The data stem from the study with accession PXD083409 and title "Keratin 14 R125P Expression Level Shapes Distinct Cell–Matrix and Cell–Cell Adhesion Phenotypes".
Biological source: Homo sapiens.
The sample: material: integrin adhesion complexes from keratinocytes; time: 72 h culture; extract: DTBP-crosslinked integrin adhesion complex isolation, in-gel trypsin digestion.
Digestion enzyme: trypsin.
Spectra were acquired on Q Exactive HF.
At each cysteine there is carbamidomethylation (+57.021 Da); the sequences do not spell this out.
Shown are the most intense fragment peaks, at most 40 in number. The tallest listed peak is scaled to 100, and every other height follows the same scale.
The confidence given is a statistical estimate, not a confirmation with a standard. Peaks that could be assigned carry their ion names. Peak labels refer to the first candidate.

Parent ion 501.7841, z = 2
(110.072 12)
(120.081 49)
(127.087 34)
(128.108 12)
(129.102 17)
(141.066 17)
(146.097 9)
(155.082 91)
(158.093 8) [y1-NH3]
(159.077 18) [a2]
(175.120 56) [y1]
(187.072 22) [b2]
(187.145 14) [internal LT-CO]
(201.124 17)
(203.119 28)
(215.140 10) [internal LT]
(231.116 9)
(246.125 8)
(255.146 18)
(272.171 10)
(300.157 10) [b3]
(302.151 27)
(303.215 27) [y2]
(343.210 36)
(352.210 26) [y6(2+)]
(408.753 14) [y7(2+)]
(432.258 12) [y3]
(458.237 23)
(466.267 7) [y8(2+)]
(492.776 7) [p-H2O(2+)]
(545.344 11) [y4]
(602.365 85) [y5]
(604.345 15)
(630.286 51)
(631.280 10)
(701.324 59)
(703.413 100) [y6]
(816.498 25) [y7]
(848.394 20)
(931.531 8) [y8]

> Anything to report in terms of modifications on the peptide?
No, none.

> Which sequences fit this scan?
ADLTGLEKR
Probability: 99%

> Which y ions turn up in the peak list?
y1, y2, y3, y4, y5, y6, y7 and y8.

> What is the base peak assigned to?
It is y6 at m/z 703.413: the last 6 residues (TGLEKR), charge 1+.